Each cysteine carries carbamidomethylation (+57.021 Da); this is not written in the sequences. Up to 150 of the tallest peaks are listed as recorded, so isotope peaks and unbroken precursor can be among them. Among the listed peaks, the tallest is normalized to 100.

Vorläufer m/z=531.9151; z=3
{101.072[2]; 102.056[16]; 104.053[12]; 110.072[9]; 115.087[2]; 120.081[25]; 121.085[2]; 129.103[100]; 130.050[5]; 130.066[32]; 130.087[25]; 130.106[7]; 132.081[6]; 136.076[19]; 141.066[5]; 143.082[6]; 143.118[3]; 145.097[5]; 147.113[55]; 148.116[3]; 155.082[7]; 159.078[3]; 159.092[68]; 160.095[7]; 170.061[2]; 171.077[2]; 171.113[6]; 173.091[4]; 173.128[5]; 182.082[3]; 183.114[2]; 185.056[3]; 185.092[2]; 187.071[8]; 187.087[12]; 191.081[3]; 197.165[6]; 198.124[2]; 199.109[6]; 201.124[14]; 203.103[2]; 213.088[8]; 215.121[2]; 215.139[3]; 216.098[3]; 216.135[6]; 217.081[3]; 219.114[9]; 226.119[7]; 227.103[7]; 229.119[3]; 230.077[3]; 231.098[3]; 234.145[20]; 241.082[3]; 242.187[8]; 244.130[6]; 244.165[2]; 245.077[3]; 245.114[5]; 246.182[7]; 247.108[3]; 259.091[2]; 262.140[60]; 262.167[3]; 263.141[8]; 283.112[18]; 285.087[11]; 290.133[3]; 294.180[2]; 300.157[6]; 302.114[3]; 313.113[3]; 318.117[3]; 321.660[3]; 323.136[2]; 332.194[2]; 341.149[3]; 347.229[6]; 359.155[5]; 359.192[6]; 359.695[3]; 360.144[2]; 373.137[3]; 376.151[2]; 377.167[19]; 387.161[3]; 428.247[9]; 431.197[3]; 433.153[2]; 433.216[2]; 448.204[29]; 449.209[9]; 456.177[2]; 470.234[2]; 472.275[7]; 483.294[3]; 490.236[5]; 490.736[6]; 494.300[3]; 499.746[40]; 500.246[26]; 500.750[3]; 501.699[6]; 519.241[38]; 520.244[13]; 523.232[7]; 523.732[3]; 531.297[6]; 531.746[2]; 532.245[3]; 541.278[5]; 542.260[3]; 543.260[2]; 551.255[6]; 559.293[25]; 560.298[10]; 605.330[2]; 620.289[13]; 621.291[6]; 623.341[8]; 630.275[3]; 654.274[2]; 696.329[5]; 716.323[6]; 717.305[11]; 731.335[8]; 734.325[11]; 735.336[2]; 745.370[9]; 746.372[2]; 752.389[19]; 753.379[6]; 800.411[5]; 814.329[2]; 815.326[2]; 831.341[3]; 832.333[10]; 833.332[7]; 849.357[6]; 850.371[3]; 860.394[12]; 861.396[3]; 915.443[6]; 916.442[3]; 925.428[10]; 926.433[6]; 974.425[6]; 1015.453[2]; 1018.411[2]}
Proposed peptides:
  KLGEMWN(deam)NTAADDK, secure
Modifications: deamidation on N7; Elemental formula: C67H104N18O25S; Calculated monoisotopic mass: 1592.7141 Da; Precursor error: +5.9 ppm; Neutral mass: 1592.723 Da; Stretches of unproven order: K1-L2, G3-E4
Peaks accounted for: y1-H2O (129.103), imm(W) (159.092), y2 (262.140), y1 (147.113), y5 (519.241), y4 (448.204), y1-NH3 (130.087), b5 (559.293), y3 (377.167), imm(E) (102.056), y5+i (520.244), y6 (620.289), imm(M) (104.053), b7 (860.394), y7-NH3 (717.305), y7 (734.325), y8-NH3 (832.333), b5+i (560.298), b4 (428.247), y4+i (449.209), b6 (745.370), y2+i (263.141), internal GE (187.071), b2 (242.187), imm(W)+i (160.095), y8-NH3+i (833.332), internal TA-H2O (155.082), y2-H2O (244.130), y7-H2O (716.323), internal LG (171.113), y8 (849.357), a5 (531.297), internal LGE (300.157), internal AA (143.082), y6+i (621.291), y3-H2O (359.155), y2-NH3 (245.114), b5-H2O (541.278), internal TA-CO (145.097), internal TA (173.091), internal GE-CO (159.078), b7+i (861.396), internal NT (216.098), y8-H2O (831.341), internal N(deam)N (230.077), internal LGEM (431.197), internal AADD (373.137), b5-NH3 (542.260), internal LG-CO (143.118), internal WN(deam) (302.114), y1+i (148.116), y9-NH3 (1018.411), internal AA-CO (115.087), internal MWN(deam) (433.153), b6+i (746.372), y3-NH3 (360.144)

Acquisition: Species: Homo sapiens. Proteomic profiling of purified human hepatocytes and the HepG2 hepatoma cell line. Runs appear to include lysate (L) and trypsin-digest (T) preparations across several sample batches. Protease: trypsin. Note that fragmentation was by HCD.